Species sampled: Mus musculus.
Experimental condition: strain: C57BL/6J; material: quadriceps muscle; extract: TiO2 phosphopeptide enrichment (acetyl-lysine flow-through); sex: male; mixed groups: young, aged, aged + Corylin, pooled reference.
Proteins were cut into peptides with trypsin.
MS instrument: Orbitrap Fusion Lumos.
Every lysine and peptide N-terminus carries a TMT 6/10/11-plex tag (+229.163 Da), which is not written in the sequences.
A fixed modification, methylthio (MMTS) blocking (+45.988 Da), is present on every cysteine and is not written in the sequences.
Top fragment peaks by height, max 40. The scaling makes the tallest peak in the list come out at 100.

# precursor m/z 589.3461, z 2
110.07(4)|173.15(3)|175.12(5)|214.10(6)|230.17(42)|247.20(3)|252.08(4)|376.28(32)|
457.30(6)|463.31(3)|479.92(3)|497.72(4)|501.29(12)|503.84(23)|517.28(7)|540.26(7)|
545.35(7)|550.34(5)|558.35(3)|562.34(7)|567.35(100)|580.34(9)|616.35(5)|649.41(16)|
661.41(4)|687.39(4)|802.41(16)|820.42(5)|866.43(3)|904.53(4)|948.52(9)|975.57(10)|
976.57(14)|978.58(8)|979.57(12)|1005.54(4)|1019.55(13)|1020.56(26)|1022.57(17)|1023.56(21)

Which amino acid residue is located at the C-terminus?
Lysine [K].

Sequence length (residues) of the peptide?
7 residues.

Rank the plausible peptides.
1) GTEVADK - probable

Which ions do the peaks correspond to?
whole tag	230.17
y(1)	376.28
b(6)	802.41
parent-H2O(2+)	580.34
b(3)	517.28
y(3)	562.34
b(4)	616.35
y(4)	661.41
b(5)	687.39

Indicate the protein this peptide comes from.
Myosin-2 (Myh2, G3UW82), residues 380 to 386; the same sequence is also encoded elsewhere (other genes: 5).

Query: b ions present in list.
b3, b4, b5 and b6.

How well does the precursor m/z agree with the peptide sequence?
Using the theoretical m/z of 589.3451, one obtains an error of +1.7 ppm.